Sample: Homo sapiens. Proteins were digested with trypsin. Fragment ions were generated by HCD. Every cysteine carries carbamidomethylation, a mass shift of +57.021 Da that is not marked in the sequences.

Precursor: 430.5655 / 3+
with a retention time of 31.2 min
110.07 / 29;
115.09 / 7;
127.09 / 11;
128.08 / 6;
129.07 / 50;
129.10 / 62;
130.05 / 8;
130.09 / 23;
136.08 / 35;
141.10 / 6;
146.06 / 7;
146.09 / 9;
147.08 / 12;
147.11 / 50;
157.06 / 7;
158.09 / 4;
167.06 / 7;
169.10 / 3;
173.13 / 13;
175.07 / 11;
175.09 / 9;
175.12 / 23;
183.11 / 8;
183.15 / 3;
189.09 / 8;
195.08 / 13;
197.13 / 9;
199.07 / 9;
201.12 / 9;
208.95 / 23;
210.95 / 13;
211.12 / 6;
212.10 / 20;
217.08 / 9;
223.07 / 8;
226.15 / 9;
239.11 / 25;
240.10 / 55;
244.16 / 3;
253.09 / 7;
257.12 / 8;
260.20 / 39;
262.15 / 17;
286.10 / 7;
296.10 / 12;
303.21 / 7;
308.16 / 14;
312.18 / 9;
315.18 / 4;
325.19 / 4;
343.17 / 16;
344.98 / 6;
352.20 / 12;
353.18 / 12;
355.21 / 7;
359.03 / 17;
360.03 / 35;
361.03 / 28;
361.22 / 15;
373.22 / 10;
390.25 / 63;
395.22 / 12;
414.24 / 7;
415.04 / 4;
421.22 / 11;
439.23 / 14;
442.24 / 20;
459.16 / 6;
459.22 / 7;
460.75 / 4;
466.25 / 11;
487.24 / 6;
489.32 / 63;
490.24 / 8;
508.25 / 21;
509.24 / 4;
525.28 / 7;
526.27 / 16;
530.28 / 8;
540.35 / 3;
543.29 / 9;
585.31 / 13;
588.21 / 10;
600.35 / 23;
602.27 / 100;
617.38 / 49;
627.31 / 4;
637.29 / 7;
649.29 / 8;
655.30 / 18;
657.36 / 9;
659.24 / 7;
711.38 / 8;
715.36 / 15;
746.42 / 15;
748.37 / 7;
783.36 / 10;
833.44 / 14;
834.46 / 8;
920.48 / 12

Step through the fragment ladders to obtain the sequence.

Precursor record: m/z 430.5655 | charge 3+ | neutral mass 1288.675 Da.

The y ladder begins at 19.018 (water plus a proton) and is read from the C-terminus:
y1 147.11: +128.09 = K
y2 303.21: +156.10 = R
y3 390.25: +87.04 = S
y4 489.32: +99.07 = V
y5 617.38: +128.06 = Q
y6 746.42: +129.04 = E
y7 833.44: +87.02 = S
y8 920.48: +87.04 = S
From the end of the y ladder to the whole peptide (MH+): 369.20 = a stretch of undetermined residues

These steps get as far as <369.20>SSEQVSRK, leaving the gaps open.

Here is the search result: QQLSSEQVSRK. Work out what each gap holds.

369.20: QQL, 369.201 by calculation
The whole peptide comes to 1288.674 Da, against 1288.675 measured.

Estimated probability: 99%
Marked peaks: {"129.10": "y1-H2O", "130.09": "y1-NH3", "147.11": "y1", "239.11": "b2-H2O", "240.10": "b2-NH3", "257.12": "b2", "303.21": "y2", "352.20": "b3-H2O", "353.18": "b3-NH3", "373.22": "y3-NH3", "390.25": "y3", "439.23": "b4-H2O", "460.75": "y8^2+", "489.32": "y4", "526.27": "b5-H2O", "600.35": "y5-NH3", "617.38": "y5", "655.30": "b6-H2O", "746.42": "y6", "783.36": "b7-H2O", "833.44": "y7", "920.48": "y8"}
Looks chimeric with: RDAVTYTEHAK (3+), giving b3 343.17, y3 355.21, b4 442.24, b5 543.29, y6 748.37